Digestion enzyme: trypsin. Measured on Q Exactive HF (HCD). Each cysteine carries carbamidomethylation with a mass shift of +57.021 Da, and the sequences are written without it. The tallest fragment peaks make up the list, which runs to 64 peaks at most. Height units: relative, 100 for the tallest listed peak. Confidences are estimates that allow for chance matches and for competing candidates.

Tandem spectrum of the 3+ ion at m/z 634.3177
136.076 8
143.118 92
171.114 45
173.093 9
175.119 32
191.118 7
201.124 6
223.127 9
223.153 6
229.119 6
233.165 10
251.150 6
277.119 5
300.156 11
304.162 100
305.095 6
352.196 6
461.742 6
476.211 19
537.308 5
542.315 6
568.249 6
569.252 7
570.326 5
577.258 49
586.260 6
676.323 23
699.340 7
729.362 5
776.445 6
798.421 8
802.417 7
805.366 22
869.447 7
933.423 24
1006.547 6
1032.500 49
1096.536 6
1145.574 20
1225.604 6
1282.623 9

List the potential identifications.
AVEAFTHLVQEVTGDER
P(correct): 99%

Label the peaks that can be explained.
143.118 → a2
171.114 → b2
175.119 → y1
201.124 → internal-VT
223.153 → internal-HL-28
229.119 → internal-VE
251.150 → internal-HL
300.156 → b3
304.162 → y2
352.196 → internal-THL
476.211 → y4
577.258 → y5
676.323 → y6
805.366 → y7
869.447 → b8
933.423 → y8
1032.500 → y9
1145.574 → y10
1225.604 → b11
1282.623 → y11

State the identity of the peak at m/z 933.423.
Peak at m/z 933.423, assigned y8: the last 8 residues (QEVTGDER), charge 1+.

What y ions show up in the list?
y1, y2, y4, y5, y6, y7, y8, y9, y10 and y11.

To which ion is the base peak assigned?
m/z 304.162, ion y2, the last 2 residues (ER), charge 1+.